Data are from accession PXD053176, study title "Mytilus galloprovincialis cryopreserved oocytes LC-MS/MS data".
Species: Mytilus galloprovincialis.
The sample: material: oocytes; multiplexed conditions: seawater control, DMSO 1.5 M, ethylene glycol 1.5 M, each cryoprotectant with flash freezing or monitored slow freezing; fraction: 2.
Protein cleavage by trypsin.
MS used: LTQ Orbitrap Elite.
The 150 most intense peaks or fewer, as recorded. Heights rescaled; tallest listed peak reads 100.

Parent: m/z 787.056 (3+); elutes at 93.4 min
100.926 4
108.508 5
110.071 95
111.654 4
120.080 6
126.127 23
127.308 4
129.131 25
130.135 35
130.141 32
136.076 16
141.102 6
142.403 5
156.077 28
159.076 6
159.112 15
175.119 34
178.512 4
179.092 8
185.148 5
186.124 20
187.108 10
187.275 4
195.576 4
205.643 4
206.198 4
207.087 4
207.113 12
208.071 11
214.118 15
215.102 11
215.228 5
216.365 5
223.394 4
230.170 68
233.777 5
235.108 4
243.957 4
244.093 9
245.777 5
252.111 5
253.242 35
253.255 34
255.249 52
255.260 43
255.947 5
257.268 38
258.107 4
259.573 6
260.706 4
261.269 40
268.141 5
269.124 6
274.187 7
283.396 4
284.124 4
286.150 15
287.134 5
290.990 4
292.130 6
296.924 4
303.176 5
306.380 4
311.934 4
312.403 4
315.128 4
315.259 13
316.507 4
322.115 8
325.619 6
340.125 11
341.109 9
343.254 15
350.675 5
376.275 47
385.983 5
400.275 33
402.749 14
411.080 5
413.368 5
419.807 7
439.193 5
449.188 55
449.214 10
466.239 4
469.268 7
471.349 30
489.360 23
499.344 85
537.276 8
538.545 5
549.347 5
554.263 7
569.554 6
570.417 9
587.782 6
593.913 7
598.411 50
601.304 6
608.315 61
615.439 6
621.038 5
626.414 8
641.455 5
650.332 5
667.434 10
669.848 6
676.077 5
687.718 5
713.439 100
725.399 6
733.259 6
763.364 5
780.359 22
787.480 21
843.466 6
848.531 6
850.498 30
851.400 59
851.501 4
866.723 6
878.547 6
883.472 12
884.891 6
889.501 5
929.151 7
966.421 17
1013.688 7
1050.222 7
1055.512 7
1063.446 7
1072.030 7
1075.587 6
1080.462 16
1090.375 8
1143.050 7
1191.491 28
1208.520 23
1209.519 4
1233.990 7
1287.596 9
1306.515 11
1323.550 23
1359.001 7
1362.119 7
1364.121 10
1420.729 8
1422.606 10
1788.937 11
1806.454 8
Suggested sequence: [TMT6plex]-LGVVN[Deamidated]HSVDQNDAGDAAYQR, 99%
Modified residues: a TMT 6/10/11-plex tag on the N-terminus and deamidation on N5; Monoisotopic mass: 2358.1403 Da; Matched intensity: 53%; Bond coverage: 18 of 19
Annotation:
| m/z | ion |
|---|---|
| 110.071 | Imm-H |
| 126.127 | tag reporter |
| 129.131 | tag reporter |
| 130.135 | tag reporter |
| 130.141 | tag reporter |
| 136.076 | Imm-Y |
| 159.112 | internal SV-CO |
| 175.119 | y1 |
| 187.108 | internal SV |
| 207.113 | internal AY-CO |
| 215.102 | internal VN[Deamidated] |
| 230.170 | intact tag |
| 235.108 | internal AY |
| 244.093 | internal DQ |
| 258.107 | internal DAA |
| 286.150 | y2-NH3 |
| 292.130 | internal YQ |
| 303.176 | y2 |
| 315.128 | internal AGDA |
| 315.259 | a1 |
| 322.115 | internal N[Deamidated]HS-H2O |
| 340.125 | internal N[Deamidated]HS |
| 343.254 | b1 |
| 400.275 | b2 |
| 439.193 | internal VN[Deamidated]HS |
| 449.214 | y3-NH3 |
| 466.239 | y3 |
| 469.268 | b7++ |
| 471.349 | a3 |
| 499.344 | b3 |
| 537.276 | y4 |
| 570.417 | a4 |
| 598.411 | b4 |
| 608.315 | y5 |
| 713.439 | b5 |
| 780.359 | y7 |
| 850.498 | b6 |
| 851.400 | y8 |
| 851.501 | b6 isotope |
| 966.421 | y9 |
| 1063.446 | y10-NH3 |
| 1080.462 | y10 |
| 1191.491 | y11-NH3 |
| 1208.520 | y11 |
| 1209.519 | y11 isotope |
| 1306.515 | y12-NH3 |
| 1323.550 | y12 |